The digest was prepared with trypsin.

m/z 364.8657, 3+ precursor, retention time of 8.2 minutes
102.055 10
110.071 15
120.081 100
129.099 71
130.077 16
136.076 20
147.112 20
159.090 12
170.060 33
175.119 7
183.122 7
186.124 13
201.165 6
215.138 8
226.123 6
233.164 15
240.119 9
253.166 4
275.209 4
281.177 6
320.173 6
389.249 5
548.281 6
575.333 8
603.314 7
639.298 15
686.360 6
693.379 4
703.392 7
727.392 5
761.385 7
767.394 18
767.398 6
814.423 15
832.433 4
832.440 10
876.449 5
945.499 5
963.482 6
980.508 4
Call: FIEQWNKK
Certainty: 99%
Calculated monoisotopic mass: 1091.5764 Da; Precursor error: -1.0 ppm; Intensity explained: 39%; Bonds covered: 6 of 7; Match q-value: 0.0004; Precursor neutral mass: 1091.575 Da
Labelled peaks: imm(E) = 102.055, imm(F) = 120.081, y1 = 147.112, imm(W) = 159.090, a2 = 233.164, y2 = 275.209, y3 = 389.249, y4 = 575.333, y5-NH3 = 686.360, y5 = 703.392, y6-H2O = 814.423, y6 = 832.433